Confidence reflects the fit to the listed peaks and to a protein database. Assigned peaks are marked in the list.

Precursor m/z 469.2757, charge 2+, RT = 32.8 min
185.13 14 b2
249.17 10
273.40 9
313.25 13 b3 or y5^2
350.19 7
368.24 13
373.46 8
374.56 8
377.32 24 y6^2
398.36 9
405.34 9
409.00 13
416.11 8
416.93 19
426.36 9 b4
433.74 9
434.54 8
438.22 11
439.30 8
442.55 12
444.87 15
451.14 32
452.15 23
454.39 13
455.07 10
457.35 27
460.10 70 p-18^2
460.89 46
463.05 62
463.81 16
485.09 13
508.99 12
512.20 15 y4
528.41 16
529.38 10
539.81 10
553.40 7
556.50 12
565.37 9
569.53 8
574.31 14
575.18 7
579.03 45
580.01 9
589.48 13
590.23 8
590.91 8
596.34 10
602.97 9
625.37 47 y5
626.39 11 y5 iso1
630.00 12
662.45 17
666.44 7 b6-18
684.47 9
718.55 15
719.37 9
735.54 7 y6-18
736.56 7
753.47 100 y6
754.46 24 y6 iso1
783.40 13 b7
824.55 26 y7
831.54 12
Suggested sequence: IAQLEEVK[Label:13C(6)15N(2)]
Probability: 99%
Theoretical neutral mass: 936.5371 Da | Matched intensity: 35% | Cleavages seen: 5 of 7 | Measured neutral mass: 936.537 Da

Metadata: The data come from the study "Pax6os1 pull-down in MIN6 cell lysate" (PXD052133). Source organism: Mus musculus. Recorded for this sample: strain: MIN6; material: cell lysate; treatment: RNA pull-down; bait: Pax6os1 (heavy) mixed with Slc16a1 3' UTR control (light). Peptides were generated by digestion with trypsin. The mass spectrometer used was Orbitrap Fusion, with CID as the fragmentation method. Fragment masses are of low resolution, good to about 0.5 m/z.